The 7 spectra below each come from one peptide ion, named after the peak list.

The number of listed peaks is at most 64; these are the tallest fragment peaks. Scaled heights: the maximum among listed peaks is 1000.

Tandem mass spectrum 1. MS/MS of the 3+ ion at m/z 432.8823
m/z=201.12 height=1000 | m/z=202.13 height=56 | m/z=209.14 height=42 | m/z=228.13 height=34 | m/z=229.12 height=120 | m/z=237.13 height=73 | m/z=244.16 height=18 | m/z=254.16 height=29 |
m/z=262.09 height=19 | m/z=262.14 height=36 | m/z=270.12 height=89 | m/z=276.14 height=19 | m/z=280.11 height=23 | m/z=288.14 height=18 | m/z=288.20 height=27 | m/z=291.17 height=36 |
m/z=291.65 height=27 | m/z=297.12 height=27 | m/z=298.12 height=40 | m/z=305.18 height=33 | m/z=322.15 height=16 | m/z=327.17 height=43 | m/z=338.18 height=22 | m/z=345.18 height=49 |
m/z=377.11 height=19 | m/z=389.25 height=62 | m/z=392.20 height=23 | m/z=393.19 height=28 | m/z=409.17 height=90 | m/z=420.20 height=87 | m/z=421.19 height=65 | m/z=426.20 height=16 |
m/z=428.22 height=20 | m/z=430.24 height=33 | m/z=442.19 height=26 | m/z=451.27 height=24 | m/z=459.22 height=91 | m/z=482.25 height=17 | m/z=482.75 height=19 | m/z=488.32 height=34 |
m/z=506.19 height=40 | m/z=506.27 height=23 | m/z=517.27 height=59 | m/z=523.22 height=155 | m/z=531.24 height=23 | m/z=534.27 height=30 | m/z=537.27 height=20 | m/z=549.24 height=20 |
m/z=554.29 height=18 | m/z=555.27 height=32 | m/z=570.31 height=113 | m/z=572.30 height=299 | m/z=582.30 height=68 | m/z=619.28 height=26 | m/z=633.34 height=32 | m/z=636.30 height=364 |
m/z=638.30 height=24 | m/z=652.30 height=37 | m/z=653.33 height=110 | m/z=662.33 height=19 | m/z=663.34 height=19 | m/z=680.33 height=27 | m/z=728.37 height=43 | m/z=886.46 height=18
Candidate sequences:
  EWQSLAGPHGSK 90%
Fragment matches:
- 288.14: a2+
- 291.17: y3+
- 291.65: y6++
- 298.12: b2-H2O+
- 327.17: y7++
- 428.22: y4+
- 482.25: y10-H2O++
- 482.75: y10-NH3++
- 582.30: y6+
- 636.30: y7-NH3+
- 653.33: y7+

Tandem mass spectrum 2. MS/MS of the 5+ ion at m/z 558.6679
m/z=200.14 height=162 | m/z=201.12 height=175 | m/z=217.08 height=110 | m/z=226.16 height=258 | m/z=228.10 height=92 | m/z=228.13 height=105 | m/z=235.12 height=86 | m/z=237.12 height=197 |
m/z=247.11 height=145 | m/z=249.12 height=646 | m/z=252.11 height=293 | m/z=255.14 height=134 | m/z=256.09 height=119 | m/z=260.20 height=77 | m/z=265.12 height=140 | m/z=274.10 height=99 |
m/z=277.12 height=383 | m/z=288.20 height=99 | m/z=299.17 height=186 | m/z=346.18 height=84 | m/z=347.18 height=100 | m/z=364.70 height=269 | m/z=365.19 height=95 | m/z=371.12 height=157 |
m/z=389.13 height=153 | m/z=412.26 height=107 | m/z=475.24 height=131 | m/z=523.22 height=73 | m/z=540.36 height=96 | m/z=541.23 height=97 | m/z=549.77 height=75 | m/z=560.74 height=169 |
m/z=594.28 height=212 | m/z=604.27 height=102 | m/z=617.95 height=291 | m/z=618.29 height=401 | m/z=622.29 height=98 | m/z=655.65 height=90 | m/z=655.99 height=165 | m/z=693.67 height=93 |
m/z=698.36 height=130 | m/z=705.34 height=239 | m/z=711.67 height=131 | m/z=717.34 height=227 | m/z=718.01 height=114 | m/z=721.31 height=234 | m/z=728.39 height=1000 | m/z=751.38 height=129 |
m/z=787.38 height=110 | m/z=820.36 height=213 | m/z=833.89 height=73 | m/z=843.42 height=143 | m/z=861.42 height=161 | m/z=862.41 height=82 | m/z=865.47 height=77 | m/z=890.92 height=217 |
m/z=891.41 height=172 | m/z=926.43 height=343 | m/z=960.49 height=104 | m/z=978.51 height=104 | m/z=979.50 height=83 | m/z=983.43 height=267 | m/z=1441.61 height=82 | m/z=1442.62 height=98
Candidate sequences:
  FEYTVANLAGGPKPHSHYDTEYHR 99%
Fragment matches:
- 249.12: a2+
- 277.12: b2+
- 299.17: internal ANL
- 475.24: y3+
- 523.22: b4-H2O+
- 541.23: b4+
- 560.74: y8++
- 594.28: y15+++
- 604.27: y9++
- 617.95: y16+++
- 618.29: y16+++ M+1
- 622.29: b5-H2O+
- 655.65: y17+++
- 655.99: y17+++ M+1
- 693.67: y18+++
- 705.34: y5+
- 717.34: y19+++
- 721.31: y11++
- 820.36: y6+
- 833.89: y13++
- 862.41: y14++
- 890.92: y15++
- 926.43: y16++
- 983.43: y7+
- 1441.61: y11+
- 1442.62: y11+ M+1

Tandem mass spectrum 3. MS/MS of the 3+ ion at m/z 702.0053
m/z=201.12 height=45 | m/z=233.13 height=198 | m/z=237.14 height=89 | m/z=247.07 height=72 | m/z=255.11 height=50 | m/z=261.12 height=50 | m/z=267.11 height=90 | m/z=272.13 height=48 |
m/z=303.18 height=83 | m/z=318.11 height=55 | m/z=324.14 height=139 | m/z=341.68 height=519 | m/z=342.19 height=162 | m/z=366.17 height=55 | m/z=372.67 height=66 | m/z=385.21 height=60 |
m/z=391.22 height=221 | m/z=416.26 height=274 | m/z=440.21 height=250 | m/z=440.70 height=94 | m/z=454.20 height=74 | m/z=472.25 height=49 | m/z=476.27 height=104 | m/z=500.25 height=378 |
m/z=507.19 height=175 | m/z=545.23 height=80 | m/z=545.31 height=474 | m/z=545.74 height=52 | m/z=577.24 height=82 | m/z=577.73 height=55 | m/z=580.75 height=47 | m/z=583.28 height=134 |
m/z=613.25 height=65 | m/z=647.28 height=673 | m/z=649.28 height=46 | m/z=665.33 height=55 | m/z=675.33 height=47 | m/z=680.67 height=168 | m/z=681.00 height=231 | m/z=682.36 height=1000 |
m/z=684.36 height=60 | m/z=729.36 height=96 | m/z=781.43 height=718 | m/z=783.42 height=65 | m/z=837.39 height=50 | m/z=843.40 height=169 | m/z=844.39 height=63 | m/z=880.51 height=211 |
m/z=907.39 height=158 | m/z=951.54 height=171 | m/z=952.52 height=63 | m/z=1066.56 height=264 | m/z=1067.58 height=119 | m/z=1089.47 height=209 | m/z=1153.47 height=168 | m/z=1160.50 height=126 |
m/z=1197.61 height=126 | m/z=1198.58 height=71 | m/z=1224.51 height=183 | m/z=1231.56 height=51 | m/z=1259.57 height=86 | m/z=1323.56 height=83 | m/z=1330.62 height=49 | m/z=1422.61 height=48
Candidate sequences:
  DRLDM(ox)PYMDAVVHEIQR 99%
Fragment matches:
- 255.11: b2-NH3+
- 267.11: internal HE
- 272.13: b2+
- 303.18: y2+
- 318.11: internal MDA
- 324.14: b5++
- 341.68: y5++
- 372.67: b6++
- 385.21: internal DAVV
- 391.22: y6++
- 416.26: y3+
- 454.20: b7++
- 472.25: a4+
- 476.27: y8++
- 500.25: b4+
- 507.19: internal PYMD
- 545.31: y4+
- 577.24: b9++
- 583.28: b5-CH4SO+
- 647.28: b5+
- 665.33: y5-NH3+
- 680.67: prec-CH4SO+++
- 681.00: prec-CH4SO+++ M+1
- 682.36: y5+
- 729.36: y12++
- 781.43: y6+
- 843.40: b7-CH4SO+
- 880.51: y7+
- 907.39: b7+
- 951.54: y8+
- 1066.56: y9+
- 1089.47: b9-CH4SO+
- 1153.47: b9+
- 1160.50: b10-CH4SO+
- 1197.61: y10+
- 1224.51: b10+
- 1259.57: b11-CH4SO+
- 1323.56: b11+

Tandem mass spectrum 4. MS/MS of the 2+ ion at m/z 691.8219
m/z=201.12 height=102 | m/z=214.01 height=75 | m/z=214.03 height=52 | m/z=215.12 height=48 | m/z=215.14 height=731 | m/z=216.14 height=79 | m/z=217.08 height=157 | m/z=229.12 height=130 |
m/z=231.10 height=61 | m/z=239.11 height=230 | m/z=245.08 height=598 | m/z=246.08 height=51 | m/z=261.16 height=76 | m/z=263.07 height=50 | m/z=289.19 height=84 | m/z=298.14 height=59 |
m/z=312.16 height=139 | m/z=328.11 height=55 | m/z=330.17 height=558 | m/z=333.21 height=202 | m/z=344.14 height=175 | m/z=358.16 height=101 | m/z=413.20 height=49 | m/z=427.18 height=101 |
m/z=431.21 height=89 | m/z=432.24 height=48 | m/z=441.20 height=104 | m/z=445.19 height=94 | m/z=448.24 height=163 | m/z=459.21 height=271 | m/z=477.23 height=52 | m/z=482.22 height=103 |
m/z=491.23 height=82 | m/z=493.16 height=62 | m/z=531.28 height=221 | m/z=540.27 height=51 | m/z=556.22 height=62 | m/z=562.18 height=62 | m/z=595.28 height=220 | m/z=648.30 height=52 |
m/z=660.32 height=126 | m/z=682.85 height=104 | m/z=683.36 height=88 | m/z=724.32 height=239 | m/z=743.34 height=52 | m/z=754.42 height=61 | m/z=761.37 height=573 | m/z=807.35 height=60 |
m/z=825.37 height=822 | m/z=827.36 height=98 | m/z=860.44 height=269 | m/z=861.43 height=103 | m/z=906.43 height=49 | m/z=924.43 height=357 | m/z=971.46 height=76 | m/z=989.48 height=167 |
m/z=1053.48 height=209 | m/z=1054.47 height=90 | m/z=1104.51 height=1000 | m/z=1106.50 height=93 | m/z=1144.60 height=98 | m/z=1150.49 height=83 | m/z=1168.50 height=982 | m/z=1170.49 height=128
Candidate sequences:
  TIDEVTEM(ox)DSVK 99%
Fragment matches:
- 215.14: b2+
- 229.12: internal ID
- 231.10: internal TE
- 245.08: internal DE
- 263.07: internal M(ox)D
- 312.16: b3-H2O+
- 330.17: b3+
- 333.21: y3+
- 358.16: internal IDE
- 431.21: y4-NH3+
- 441.20: b4-H2O+
- 448.24: y4+
- 459.21: b4+
- 493.16: internal TEM(ox)D
- 531.28: y5-CH4SO+
- 540.27: b5-H2O+
- 595.28: y5+
- 660.32: y6-CH4SO+
- 724.32: y6+
- 761.37: y7-CH4SO+
- 807.35: y7-H2O+
- 825.37: y7+
- 860.44: y8-CH4SO+
- 906.43: y8-H2O+
- 924.43: y8+
- 989.48: y9-CH4SO+
- 1053.48: y9+
- 1104.51: y10-CH4SO+
- 1150.49: y10-H2O+
- 1168.50: y10+

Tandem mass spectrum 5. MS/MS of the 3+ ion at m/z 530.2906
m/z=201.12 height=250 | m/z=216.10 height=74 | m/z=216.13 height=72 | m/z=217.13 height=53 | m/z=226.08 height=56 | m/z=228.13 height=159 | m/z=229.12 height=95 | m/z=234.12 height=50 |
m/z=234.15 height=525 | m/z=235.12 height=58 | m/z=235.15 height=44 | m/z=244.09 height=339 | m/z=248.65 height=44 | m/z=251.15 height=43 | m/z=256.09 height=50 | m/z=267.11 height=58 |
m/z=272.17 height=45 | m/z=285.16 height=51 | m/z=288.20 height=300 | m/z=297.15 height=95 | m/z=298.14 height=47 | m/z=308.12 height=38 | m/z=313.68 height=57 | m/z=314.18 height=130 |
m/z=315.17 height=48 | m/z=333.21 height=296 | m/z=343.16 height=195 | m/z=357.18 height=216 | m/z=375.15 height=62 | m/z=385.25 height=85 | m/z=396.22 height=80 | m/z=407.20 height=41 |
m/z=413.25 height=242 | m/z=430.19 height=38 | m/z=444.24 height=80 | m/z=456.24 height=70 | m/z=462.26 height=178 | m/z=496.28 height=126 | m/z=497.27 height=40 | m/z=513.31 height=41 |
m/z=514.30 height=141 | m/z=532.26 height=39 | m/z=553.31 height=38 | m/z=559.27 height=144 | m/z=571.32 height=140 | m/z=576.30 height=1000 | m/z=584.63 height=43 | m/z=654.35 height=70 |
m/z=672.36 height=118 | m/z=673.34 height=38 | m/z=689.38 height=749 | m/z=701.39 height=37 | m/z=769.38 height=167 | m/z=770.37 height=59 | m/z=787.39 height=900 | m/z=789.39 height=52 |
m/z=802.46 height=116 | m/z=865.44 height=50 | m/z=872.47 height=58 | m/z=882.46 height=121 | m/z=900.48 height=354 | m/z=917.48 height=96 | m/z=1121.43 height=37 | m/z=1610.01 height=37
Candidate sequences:
  KGQVTGTDLINEVSK 99%
Fragment matches:
- 216.13: y2-H2O+
- 226.08: internal NE-H2O
- 244.09: internal NE
- 248.65: b5-H2O++
- 297.15: b3-NH3+
- 314.18: b3+
- 333.21: y3+
- 343.16: internal NEV
- 375.15: internal TGTD
- 396.22: b4-NH3+
- 413.25: b4+
- 430.19: internal NEVS
- 444.24: y4-H2O+
- 456.24: internal DLIN
- 462.26: y4+
- 496.28: b5-H2O+
- 497.27: b5-NH3+
- 514.30: b5+
- 553.31: b6-H2O+
- 559.27: y5-NH3+
- 571.32: b6+
- 576.30: y5+
- 654.35: b7-H2O+
- 672.36: b7+
- 689.38: y6+
- 769.38: b8-H2O+
- 770.37: b8-NH3+
- 787.39: b8+
- 802.46: y7+
- 882.46: b9-H2O+
- 900.48: b9+
- 917.48: y8+

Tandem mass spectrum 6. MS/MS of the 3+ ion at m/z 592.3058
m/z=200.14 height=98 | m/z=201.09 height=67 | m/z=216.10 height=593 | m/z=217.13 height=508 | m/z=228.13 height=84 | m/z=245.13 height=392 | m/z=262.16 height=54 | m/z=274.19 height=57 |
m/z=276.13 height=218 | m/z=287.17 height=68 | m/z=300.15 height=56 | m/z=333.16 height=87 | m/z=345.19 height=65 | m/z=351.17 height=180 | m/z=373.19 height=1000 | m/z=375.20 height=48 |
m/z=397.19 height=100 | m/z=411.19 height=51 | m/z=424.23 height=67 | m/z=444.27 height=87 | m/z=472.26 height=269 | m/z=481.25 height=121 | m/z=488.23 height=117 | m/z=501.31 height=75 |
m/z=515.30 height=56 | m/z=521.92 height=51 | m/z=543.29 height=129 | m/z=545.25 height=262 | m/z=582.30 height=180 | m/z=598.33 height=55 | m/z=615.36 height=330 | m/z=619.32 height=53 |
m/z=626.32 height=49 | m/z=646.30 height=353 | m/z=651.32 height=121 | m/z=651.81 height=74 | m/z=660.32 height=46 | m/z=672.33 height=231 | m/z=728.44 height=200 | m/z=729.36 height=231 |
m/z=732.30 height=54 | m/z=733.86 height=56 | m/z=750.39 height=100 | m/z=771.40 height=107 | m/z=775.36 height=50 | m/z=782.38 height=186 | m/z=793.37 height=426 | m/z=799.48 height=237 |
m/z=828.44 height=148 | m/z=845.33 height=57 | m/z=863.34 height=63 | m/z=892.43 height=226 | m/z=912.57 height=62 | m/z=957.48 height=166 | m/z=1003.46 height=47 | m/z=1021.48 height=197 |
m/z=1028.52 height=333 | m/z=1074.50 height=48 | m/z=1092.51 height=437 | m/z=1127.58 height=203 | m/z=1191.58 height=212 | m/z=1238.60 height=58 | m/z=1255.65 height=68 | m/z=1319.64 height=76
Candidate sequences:
  EKSEEEMLAINNIVR 90%
Fragment matches:
- 274.19: y2+
- 501.31: y4+
- 598.33: y5-NH3+
- 615.36: y5+
- 728.44: y6+
- 732.30: b6+
- 750.39: y13-H2O++
- 799.48: y7+
- 845.33: b7-H2O+
- 863.34: b7+
- 912.57: y8+

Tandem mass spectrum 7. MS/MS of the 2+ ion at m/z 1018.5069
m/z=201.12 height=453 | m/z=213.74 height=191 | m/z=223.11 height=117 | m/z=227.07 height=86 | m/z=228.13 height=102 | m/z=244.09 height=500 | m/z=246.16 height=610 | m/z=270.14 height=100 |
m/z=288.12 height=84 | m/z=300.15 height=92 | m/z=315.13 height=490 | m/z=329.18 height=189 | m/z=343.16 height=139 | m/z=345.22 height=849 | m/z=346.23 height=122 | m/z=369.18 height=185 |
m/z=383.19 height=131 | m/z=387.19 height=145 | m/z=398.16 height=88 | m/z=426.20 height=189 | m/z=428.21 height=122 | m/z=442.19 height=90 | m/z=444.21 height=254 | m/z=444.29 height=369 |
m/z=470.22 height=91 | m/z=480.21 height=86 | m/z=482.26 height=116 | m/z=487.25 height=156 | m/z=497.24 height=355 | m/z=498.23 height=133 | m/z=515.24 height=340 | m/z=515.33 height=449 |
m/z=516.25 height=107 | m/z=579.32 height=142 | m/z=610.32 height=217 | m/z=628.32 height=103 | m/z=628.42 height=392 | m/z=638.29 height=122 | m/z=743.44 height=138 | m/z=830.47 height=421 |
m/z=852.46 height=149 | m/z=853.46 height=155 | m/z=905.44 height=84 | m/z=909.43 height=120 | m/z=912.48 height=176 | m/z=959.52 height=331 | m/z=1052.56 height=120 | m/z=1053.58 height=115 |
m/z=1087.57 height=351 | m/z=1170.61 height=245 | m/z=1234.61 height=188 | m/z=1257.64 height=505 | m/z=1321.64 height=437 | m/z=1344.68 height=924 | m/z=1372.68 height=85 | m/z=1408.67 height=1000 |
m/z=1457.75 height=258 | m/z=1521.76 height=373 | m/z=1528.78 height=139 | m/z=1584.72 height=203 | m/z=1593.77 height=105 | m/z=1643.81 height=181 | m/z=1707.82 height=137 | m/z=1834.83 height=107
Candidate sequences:
  TVQDALSSM(ox)QESDIAVVAR 99%
Fragment matches:
- 201.12: b2+
- 246.16: y2+
- 315.13: internal QDA
- 329.18: b3+
- 343.16: internal VQD
- 345.22: y3+
- 387.19: internal DALS
- 426.20: b4-H2O+
- 428.21: internal QDAL
- 444.21: b4+
- 444.29: y4+
- 487.25: a5+
- 497.24: b5-H2O+
- 515.24: b5+
- 515.33: y5+
- 610.32: b6-H2O+
- 628.32: b6+
- 628.42: y6+
- 743.44: y7+
- 830.47: y8+
- 909.43: y17-H2O++
- 959.52: y9+
- 1087.57: y10+
- 1170.61: y11-CH4SO+
- 1234.61: y11+
- 1257.64: y12-CH4SO+
- 1321.64: y12+
- 1344.68: y13-CH4SO+
- 1408.67: y13+
- 1457.75: y14-CH4SO+
- 1521.76: y14+
- 1707.82: y16+

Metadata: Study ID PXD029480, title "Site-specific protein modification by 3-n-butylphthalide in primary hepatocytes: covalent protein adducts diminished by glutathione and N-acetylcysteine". Sample species: Rattus norvegicus. The protease here was trypsin. What were the spectra measured on? Q Exactive HF-X.